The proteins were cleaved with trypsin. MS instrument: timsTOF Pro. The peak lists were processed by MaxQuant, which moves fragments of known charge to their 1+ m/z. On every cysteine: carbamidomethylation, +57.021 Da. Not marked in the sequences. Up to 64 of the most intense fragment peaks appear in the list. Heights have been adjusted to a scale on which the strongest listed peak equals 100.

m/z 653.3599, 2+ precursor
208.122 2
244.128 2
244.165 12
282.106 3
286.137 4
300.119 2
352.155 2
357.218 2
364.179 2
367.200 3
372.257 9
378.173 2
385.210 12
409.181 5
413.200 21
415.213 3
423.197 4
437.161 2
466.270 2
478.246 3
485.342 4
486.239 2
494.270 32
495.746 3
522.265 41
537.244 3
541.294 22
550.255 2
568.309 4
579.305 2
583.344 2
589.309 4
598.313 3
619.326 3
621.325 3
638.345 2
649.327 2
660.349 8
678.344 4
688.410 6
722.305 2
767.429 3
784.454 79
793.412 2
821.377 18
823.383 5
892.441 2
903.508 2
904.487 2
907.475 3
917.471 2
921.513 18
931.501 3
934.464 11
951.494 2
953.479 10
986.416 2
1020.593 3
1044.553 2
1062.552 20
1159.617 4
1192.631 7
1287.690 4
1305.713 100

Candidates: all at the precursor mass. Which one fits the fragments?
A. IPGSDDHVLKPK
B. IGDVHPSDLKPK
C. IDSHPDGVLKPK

Option B.

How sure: 99%
Peaks accounted for: 1305.713: precursor; 784.454: y7; 522.265: b5; 494.270: a5; 541.294: int PSDLK; 413.200: int PSDL; 1062.552: b10; 821.377: b8; 921.513: y8; 385.210: b4; 244.165: y2; 934.464: b9; 372.257: y3; 1192.631: y11; 409.181: int GDVH; 568.309: y10²⁺; 485.342: y4; 286.137: b3; 1159.617: b11; 367.200: b4-H2O; 1020.593: y9; 619.326: b6; 767.429: y7-NH3; 282.106: int PSD-H2O; 583.344: y5-NH3; 903.508: y8-H2O; 904.487: y8-NH3; 300.119: int PSD; 1044.553: b10-H2O